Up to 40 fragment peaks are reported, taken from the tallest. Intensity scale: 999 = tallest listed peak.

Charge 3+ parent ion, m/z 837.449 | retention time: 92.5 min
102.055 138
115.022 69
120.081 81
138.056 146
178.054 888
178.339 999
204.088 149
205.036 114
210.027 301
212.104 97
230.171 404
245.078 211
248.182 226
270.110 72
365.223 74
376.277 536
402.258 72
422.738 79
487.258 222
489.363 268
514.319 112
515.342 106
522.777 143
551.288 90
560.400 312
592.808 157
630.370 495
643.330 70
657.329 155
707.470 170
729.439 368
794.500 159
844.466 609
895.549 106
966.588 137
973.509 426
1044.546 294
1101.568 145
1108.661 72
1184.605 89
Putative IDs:
1) [TMT6plex]-ATLDVDEAGTEAAAATSFAIK[TMT6plex] (confidence 0.99)
Modified residues: a TMT 6/10/11-plex tag on the N-terminus and a TMT 6/10/11-plex tag on K21
Formula: C104[13C]8H182N24[15N]2O38
Intensity explained: 56%
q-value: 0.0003
Protein match: Kallistatin (SERPINA4, P29622)
Taxon: Homo sapiens
Observed mass: 2509.325 Da
Fragment assignments:
102.055	imm. E
120.081	imm. F
230.171	tag ion
245.078	internal DE
376.277	y1
402.258	b2
489.363	y2
515.342	b3
560.400	y3
630.370	b4
707.470	y4
729.439	b5
794.500	y5
844.466	b6
895.549	y6
966.588	y7
973.509	b7
1044.546	b8
1101.568	b9
1108.661	y9
1184.605	b10-H2O

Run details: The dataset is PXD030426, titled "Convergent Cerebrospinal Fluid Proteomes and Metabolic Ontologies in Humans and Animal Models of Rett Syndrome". Species listed for the study: Homo sapiens and Rattus norvegicus. Proteolysis: trypsin. MS/MS on Orbitrap Fusion Lumos, fragmentation by HCD.